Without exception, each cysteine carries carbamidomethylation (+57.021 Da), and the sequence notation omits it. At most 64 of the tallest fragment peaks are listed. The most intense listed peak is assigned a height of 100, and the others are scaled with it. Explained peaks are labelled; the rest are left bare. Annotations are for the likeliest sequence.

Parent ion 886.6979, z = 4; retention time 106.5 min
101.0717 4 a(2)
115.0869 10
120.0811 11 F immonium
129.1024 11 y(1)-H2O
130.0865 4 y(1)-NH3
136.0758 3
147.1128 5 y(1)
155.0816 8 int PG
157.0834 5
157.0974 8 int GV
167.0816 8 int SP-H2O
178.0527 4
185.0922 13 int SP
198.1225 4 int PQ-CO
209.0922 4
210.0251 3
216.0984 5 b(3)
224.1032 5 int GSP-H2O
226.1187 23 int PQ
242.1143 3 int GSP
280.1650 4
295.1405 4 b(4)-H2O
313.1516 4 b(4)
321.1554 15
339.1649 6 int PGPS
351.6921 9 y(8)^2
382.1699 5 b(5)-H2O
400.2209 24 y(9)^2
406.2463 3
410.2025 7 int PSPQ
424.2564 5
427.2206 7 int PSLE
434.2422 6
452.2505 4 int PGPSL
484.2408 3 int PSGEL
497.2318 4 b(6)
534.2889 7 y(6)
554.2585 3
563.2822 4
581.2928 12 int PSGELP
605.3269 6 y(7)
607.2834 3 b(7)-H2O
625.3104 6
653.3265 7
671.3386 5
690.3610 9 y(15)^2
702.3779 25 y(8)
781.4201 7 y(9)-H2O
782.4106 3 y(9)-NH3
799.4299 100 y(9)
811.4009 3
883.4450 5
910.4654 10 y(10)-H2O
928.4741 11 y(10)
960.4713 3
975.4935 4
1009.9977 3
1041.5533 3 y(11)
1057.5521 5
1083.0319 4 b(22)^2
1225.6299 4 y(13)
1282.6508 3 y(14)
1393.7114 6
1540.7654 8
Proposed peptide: AGSPSPQPSGELPRKDGADAVFPGPSLEPPAGSSGVK
Assignment confidence: 0.90
Modifications: none; Share of listed intensity explained: 76%; Protein: Rho GTPase-activating protein 45 (ARHGAP45, Q92619); Species: Homo sapiens; Measured neutral mass: 3542.762 Da

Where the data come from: The sample was obtained from Homo sapiens. The sample: material: peripheral blood mononuclear cells; treatment: inflammatory stimulation; extract: cytoplasmic protein fraction; method: Q Exactive, shotgun LC-MS/MS. Proteins were subjected to digestion with trypsin. The experiment used HCD for fragmentation.